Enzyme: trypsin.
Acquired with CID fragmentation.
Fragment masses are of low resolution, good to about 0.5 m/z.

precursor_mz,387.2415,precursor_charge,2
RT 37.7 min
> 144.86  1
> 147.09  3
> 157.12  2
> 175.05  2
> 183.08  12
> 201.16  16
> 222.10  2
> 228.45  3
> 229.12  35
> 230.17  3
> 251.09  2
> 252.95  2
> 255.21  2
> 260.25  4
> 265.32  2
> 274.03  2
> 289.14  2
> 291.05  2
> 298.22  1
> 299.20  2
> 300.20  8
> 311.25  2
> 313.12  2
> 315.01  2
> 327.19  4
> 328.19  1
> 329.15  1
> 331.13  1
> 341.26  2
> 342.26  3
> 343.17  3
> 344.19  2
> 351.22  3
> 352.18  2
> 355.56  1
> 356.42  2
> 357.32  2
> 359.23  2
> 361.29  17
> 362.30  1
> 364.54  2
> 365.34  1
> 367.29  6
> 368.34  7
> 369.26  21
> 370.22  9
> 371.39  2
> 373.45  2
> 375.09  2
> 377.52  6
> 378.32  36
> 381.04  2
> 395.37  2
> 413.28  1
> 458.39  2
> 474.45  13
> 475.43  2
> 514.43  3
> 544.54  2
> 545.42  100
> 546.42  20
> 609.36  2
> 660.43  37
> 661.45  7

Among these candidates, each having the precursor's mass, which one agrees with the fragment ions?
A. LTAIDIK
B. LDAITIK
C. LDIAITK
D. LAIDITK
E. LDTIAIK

Pick B, LDAITIK.

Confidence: 0.99
What each peak is: 147.09 -> y1 | 201.16 -> a2 | 229.12 -> b2 | 260.25 -> y2 | 300.20 -> b3 | 361.29 -> y3 | 362.30 -> y3 isotope | 378.32 -> precursor-H2O++ | 395.37 -> b4-H2O | 474.45 -> y4 | 475.43 -> y4 isotope | 514.43 -> b5 | 545.42 -> y5 | 546.42 -> y5 isotope | 660.43 -> y6 | 661.45 -> y6 isotope